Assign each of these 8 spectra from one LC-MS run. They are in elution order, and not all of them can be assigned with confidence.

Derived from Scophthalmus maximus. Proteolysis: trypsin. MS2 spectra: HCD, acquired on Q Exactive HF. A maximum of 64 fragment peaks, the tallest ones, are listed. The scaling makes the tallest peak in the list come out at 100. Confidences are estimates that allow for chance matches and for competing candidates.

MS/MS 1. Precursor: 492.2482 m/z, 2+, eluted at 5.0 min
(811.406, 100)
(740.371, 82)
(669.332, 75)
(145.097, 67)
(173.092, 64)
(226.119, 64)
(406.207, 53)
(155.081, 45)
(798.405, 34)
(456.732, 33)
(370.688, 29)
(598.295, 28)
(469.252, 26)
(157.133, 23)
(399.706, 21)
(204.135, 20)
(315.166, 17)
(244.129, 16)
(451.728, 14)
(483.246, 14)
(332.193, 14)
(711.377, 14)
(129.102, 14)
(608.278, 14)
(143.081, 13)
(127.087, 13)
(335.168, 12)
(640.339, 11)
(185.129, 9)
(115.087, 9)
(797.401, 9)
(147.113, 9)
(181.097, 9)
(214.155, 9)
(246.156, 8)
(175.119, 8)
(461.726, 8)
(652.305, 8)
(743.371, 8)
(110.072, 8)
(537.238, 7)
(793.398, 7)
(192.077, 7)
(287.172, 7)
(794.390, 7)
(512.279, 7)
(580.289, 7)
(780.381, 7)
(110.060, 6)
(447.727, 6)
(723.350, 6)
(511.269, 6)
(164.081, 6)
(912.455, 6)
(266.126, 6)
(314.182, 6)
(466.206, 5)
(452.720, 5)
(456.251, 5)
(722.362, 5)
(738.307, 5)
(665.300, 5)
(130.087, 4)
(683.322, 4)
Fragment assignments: y1 at 147.11, y2 at 204.14, y3 at 332.19, y4 at 469.25, y5 at 598.30, y6 at 669.33, y6²⁺ at 335.17, y7 at 740.37, y7²⁺ at 370.69, y8 at 811.41, y8²⁺ at 406.21, y9 at 912.46, y9²⁺ at 456.73, b2 at 173.09, b3 at 244.13, b4 at 315.17, b7 at 652.31, y1-H2O at 129.10, y1-NH3 at 130.09, y3-H2O at 314.18, y5-H2O at 580.29, y7-H2O at 722.36, y8-H2O at 793.40, y9-H2O²⁺ at 447.73, b2-H2O at 155.08, b3-H2O at 226.12, a2 at 145.10, a4 at 287.17, prec-H2O²⁺ at 483.25, internal AA-CO at 115.09, internal AA at 143.08, internal HQ at 266.13, internal AEHQ at 466.21, immonium H at 110.07
Plausible peptides:
#1 ATAAAEHQGK (99%)
Precursor error: -1.4 ppm
Termini: one end was not made by the enzyme
Order not fixed by the main ion series: none

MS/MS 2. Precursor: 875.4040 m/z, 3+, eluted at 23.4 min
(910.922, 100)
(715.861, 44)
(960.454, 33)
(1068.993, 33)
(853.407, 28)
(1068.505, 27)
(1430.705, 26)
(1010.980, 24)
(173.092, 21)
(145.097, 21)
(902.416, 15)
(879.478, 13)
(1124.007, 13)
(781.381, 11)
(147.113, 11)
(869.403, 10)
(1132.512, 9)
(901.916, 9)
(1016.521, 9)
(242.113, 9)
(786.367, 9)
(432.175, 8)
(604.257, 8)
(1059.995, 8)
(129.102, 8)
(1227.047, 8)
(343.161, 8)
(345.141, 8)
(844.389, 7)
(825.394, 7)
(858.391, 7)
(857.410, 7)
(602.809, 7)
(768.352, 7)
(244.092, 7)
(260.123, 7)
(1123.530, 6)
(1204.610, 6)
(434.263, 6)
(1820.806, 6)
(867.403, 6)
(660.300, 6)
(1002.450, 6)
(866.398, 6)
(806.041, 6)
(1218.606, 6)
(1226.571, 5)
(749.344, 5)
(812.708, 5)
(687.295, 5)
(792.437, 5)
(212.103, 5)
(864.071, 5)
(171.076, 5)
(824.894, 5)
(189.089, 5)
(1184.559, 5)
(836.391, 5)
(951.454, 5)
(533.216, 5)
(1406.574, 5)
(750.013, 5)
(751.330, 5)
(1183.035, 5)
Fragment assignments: y1 at 147.11, y4 at 434.26, y8 at 792.44, y9 at 879.48, y10 at 1016.52, y12 at 1204.61, y12²⁺ at 602.81, y14 at 1430.71, y14²⁺ at 715.86, y15²⁺ at 781.38, y16²⁺ at 824.89, y17²⁺ at 853.41, y18 at 1820.81, y18²⁺ at 910.92, y19²⁺ at 960.45, y20²⁺ at 1010.98, y21²⁺ at 1068.51, y22²⁺ at 1132.51, y23²⁺ at 1183.04, y24²⁺ at 1226.57, b2 at 173.09, b3 at 260.12, b6 at 604.26, y1-H2O at 129.10, y17-H2O²⁺ at 844.39, y18-H2O²⁺ at 901.92, y18-NH3²⁺ at 902.42, y19-H2O²⁺ at 951.45, y20-NH3²⁺ at 1002.45, y21-NH3²⁺ at 1060.00, y22-H2O²⁺ at 1123.53, y22-NH3²⁺ at 1124.01, b3-H2O at 242.11, b4-H2O at 343.16, b7-H2O at 687.30, b8-H2O at 786.37, a2 at 145.10, prec-H2O³⁺ at 869.40, internal QD at 244.09, internal TQD at 345.14, internal STQD at 432.18, y16²⁺+i at 825.39
Plausible peptides:
#1 TASTQDTVN(+0.98)GSMPESTHSSSLASSLK (99%)
Precursor error: -0.7 ppm
Order not fixed by the main ion series: T1-A2, P13-E14, S15-T16, S19-A22, S23-L25

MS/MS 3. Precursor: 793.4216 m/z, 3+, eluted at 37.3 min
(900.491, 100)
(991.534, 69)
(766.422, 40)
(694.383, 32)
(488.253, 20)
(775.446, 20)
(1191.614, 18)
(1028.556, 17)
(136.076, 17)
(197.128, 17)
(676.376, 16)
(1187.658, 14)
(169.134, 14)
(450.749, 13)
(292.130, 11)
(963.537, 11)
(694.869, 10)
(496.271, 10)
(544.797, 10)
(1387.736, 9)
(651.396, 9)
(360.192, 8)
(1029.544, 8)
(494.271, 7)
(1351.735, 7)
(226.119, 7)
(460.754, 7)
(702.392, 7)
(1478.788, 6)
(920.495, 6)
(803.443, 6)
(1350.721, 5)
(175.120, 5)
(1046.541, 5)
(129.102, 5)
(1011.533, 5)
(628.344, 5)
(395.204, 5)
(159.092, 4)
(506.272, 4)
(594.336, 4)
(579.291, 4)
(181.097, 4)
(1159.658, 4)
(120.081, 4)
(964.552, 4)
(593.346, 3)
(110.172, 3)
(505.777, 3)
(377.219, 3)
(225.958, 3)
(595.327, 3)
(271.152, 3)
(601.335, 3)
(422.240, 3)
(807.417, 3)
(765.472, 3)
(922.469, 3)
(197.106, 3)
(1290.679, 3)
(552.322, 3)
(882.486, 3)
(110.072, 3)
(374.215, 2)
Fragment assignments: y1 at 175.12, y3 at 374.22, y4 at 488.25, y6 at 702.39, y7 at 803.44, y8 at 900.49, y8²⁺ at 450.75, y9 at 1028.56, y10 at 1191.61, y11 at 1290.68, y12 at 1387.74, b2 at 271.15, b5 at 552.32, b6 at 651.40, b7 at 766.42, b9 at 920.50, b9²⁺ at 460.75, b10 at 991.53, b10²⁺ at 496.27, b11²⁺ at 544.80, b12 at 1187.66, b12²⁺ at 594.34, b13 at 1350.72, b14 at 1478.79, y8-H2O at 882.49, y9-NH3 at 1011.53, y9-H2O²⁺ at 505.78, y9-NH3²⁺ at 506.27, b20-H2O²⁺ at 1029.54, a10 at 963.54, a12 at 1159.66, internal PV-CO at 169.13, internal PV at 197.13, internal QP at 226.12, internal YQ at 292.13, internal PVY at 360.19, internal PGAPV at 422.24, immonium Y at 136.08, b13+i at 1351.74
Plausible peptides:
#1 (+57.02)-GRPALVDPGAPVYQPTTLNAQR (50%)
#2 other (50%)

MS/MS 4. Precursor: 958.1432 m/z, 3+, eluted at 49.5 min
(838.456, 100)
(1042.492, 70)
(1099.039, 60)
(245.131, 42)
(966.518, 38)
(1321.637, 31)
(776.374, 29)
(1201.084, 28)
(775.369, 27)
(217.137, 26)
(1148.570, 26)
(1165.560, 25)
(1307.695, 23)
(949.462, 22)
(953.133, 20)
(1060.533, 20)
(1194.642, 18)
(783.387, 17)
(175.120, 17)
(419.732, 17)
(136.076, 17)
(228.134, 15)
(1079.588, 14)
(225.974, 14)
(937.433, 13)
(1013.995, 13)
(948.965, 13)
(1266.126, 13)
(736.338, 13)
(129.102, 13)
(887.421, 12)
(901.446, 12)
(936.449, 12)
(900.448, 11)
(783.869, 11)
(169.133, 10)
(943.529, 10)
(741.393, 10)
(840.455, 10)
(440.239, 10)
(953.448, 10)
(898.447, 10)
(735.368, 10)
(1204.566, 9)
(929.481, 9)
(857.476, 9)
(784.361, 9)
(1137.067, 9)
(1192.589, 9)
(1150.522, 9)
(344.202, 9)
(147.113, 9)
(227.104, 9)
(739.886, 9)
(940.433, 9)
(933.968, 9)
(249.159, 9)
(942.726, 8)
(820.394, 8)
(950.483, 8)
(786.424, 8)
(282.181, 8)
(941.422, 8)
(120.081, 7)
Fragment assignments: y1 at 175.12, y3 at 440.24, y6 at 741.39, y7 at 838.46, y7²⁺ at 419.73, y8 at 966.52, y9 at 1079.59, y10 at 1194.64, y11 at 1307.70, y16²⁺ at 898.45, y17²⁺ at 948.97, y21²⁺ at 1137.07, y22²⁺ at 1165.56, y23²⁺ at 1201.08, b2 at 245.13, b3 at 344.20, y23-NH3²⁺ at 1192.59, a2 at 217.14, y17²⁺+i at 949.46
Plausible peptides:
#1 IMVQAGGM(+15.99)ATTGSMNVLDIQPTSIHQR (75%)
#2 IMVQAGGMATTGSM(+15.99)NVLDIQPTSIHQR (25%)

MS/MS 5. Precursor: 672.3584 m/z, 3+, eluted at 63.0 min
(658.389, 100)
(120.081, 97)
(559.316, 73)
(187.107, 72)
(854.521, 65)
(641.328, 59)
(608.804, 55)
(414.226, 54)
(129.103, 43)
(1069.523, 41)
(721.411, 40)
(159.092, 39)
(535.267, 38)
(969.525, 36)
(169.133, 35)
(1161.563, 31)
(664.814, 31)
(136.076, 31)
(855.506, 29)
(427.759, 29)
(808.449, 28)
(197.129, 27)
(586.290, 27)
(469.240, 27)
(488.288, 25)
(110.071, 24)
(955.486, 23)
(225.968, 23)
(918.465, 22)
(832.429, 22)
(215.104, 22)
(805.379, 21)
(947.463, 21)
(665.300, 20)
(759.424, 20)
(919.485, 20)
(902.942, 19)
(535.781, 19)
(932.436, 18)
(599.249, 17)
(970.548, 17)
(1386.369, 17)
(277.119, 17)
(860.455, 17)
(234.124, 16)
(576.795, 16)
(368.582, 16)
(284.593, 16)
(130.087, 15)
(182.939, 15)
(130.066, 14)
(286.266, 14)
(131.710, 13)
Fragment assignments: y4 at 488.29, y5 at 559.32, y6 at 658.39, y8 at 854.52, y8²⁺ at 427.76, y9 at 969.53, b2 at 215.10, b7 at 805.38, b8 at 918.47, b10 at 1161.56, a2 at 187.11, immonium H at 110.07
Plausible peptides:
#1 DVDPHQLLQDPVVAEIAR (90%)
Precursor error: +2.5 ppm
Termini: one end was not made by the enzyme
Order not fixed by the main ion series: D1-V2, D3-L7, P11-V12, E15-R18

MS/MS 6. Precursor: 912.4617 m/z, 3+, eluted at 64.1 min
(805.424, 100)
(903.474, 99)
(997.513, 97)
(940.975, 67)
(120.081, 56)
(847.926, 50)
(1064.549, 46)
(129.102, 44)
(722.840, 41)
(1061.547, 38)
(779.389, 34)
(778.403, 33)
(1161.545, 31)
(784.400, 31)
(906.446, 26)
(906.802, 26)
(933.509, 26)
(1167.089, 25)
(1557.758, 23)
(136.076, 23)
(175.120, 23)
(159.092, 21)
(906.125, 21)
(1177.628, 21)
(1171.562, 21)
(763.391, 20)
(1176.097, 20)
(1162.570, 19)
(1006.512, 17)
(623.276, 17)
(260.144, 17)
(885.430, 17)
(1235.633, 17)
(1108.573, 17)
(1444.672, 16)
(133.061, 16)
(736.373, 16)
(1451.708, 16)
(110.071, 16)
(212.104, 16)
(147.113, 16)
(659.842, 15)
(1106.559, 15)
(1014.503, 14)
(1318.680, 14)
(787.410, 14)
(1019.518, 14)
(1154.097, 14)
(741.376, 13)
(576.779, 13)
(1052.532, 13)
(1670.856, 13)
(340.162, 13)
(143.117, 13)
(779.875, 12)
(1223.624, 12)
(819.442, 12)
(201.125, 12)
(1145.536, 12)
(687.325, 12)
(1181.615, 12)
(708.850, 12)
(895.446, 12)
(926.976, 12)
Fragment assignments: y1 at 175.12, y7 at 805.42, y8 at 933.51, y9 at 1064.55, y10 at 1177.63, y14²⁺ at 787.41, b9 at 885.43, b10 at 1014.50, b11 at 1161.55, b13²⁺ at 687.33, b14 at 1444.67, b14²⁺ at 722.84, b15 at 1557.76, b15²⁺ at 779.39, b16 at 1670.86, y14-H2O²⁺ at 778.40, y18-NH3²⁺ at 1052.53, a2 at 143.12, prec-H2O³⁺ at 906.13, prec-NH3³⁺ at 906.45, immonium F at 120.08
Plausible peptides:
#1 AVGESAVRDEFPDAIIMKPSEIFGR with an M+1 precursor (90%)
Order not fixed by the main ion series: A1-D9, P12-D13, P19-G24

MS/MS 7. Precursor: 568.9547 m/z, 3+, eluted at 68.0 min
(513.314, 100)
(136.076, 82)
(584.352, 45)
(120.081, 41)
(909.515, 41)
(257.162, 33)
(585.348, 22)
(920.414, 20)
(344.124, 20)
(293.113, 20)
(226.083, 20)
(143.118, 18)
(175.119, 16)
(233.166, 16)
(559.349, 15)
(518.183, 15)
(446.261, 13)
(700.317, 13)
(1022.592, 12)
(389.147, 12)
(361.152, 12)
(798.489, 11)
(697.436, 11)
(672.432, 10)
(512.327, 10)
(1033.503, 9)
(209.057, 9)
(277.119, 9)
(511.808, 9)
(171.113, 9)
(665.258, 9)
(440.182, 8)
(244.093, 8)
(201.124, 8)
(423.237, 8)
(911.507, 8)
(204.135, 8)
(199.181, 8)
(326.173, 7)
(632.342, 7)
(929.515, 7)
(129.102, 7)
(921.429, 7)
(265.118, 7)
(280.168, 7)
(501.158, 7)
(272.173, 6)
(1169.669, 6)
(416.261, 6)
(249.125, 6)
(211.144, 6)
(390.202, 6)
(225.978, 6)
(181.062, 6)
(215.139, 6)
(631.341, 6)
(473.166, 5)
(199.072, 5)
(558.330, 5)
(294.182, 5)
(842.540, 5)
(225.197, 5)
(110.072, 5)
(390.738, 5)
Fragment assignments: y1 at 175.12, y3 at 416.26, y4 at 513.31, y4²⁺ at 257.16, y5 at 584.35, y6 at 697.44, y7 at 798.49, y8 at 909.52, y9 at 1022.59, y9²⁺ at 511.81, y10 at 1169.67, b2 at 244.09, y7-H2O²⁺ at 390.74, y8-H2O²⁺ at 446.26, b2-H2O at 226.08, b3-H2O at 389.15, b4-H2O at 518.18, b5-H2O at 665.26, internal TL at 215.14, internal EF-CO at 249.13, internal YE-CO at 265.12, internal EF at 277.12, internal YE at 293.11, internal LE(-18.01)T at 326.17, internal EFL at 390.20, internal YEF at 440.18, immonium F at 120.08, immonium Y at 136.08
Plausible peptides:
#1 ENYEFLE(-18.01)TLAPQLR (50%)
#2 ENYEFLET(-18.01)LAPQLR (40%)

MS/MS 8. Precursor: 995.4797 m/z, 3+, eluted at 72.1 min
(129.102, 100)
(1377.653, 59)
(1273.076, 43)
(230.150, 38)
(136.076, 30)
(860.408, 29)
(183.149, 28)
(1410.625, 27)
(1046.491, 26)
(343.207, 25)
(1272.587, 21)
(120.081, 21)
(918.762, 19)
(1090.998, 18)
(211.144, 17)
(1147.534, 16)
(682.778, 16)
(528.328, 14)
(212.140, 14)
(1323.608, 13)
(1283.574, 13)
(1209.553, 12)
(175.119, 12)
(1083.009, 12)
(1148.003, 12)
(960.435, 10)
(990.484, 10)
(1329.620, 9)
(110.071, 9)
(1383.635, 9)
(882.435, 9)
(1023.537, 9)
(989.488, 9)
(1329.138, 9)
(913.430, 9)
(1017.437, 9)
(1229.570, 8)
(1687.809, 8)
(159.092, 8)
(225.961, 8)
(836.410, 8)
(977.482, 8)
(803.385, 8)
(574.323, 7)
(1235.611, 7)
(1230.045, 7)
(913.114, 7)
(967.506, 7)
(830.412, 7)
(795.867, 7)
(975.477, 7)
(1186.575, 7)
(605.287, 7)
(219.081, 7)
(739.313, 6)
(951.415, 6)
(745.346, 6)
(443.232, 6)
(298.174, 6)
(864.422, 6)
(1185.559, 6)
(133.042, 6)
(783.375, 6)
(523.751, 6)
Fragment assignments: y1 at 175.12, y3 at 343.21, y5 at 528.33, y7 at 803.39, y8 at 860.41, y9 at 1046.49, y9²⁺ at 523.75, y10 at 1209.55, y10²⁺ at 605.29, y11 at 1323.61, y12 at 1410.63, y17²⁺ at 1017.44, y18²⁺ at 1091.00, y19²⁺ at 1147.53, y21²⁺ at 1272.59, y23²⁺ at 1377.65, y23³⁺ at 918.76, b2 at 230.15, y16-NH3²⁺ at 951.42, b2-H2O at 212.14, internal PI-CO at 183.15, internal PI at 211.14, internal PISYL at 574.32, immonium F at 120.08, immonium C(cam) at 133.04, immonium Y at 136.08, immonium W at 159.09
Plausible peptides:
#1 TKPISYLFDMTYLSNYWGC(+57.02)DGKPAR with an M+1 precursor (99%)
Order not fixed by the main ion series: T1-K2, P3-I4, S5-Y6, D9-L13, C19-D20, G21-K22, P23-A24